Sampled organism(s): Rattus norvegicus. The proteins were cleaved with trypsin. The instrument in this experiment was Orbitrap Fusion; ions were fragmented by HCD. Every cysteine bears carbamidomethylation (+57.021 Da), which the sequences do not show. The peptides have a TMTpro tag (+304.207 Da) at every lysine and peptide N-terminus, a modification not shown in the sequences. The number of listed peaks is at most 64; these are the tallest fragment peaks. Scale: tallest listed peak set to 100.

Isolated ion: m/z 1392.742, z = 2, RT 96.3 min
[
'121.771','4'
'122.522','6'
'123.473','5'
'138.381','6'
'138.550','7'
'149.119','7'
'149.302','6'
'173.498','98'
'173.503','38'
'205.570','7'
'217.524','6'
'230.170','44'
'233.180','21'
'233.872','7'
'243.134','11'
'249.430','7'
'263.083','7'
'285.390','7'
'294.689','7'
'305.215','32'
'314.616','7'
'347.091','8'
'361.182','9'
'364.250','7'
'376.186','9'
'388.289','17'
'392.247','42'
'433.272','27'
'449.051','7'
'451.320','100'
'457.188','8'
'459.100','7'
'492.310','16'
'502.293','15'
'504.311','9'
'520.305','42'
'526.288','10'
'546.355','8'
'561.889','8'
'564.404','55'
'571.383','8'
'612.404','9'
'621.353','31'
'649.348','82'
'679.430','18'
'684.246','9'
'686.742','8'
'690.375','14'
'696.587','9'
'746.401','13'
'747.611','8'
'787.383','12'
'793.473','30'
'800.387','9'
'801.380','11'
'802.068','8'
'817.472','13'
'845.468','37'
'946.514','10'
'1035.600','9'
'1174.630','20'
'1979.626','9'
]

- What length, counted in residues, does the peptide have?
  19 residues.

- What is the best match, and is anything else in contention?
  #1 SQEPVTLDFLDAELENDIK: 99%

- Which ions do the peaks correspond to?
  y1 +K = 451.320 | y2 +I = 564.404 | y3 +D = 679.430 | y4 +N = 793.473 | y6 +LE = 1035.600 | b1 +S = 392.247 | b2 +Q = 520.305 | b3 +E = 649.348 | b4 +P = 746.401 | b5 +V = 845.468 | b6 +T = 946.514 | b8 +LD = 1174.630 | b2-H2O = 502.293 | a1 = 364.250 | a2 = 492.310 | a3 = 621.353 | a5 = 817.472 | int EL = 243.134 | int LDF = 376.186 | int PVTLD = 526.288 | intact tag = 305.215

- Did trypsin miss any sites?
  No.

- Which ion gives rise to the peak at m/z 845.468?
  The ion observed at m/z 845.468 is b5. It represents the first 5 residues (SQEPV), charge 1+.

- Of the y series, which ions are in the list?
  y1, y2, y3, y4 and y6.